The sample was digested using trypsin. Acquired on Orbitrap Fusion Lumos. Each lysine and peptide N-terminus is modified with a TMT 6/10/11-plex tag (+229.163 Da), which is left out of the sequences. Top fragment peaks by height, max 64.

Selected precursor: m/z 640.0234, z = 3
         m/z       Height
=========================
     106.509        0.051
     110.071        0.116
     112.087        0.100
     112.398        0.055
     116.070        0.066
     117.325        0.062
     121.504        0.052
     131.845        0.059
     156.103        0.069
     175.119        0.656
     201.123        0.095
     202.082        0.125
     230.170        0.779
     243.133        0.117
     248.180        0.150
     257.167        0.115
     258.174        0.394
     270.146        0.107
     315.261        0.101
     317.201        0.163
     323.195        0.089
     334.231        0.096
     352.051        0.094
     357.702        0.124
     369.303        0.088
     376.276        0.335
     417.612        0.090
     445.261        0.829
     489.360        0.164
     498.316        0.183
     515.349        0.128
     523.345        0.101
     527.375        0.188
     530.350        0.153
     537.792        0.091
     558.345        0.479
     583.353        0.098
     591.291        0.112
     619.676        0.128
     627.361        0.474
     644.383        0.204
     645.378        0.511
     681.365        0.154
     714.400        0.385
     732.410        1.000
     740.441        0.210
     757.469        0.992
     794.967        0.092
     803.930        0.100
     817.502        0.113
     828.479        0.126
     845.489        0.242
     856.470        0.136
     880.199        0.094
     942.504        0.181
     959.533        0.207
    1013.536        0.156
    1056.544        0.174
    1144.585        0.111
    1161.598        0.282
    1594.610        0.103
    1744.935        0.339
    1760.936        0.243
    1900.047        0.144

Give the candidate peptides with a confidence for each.
* SQISSINSDIEALRR: confident, 99%

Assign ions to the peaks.
175.119 y1
258.174 y4(2+)
644.383 y5
757.469 y6
317.201 b1
445.261 b2
558.345 b3
645.378 b4
732.410 b5
845.489 b6
959.533 b7
1161.598 b9
498.316 y4-NH3
740.441 y6-NH3
1056.544 y9-NH3
627.361 b4-H2O
714.400 b5-H2O
942.504 b7-NH3
530.350 a3
817.502 a6
201.123 int. IS
202.082 int. NS
243.133 int. IE
112.087 R-NH3 immonium
230.170 cleaved tag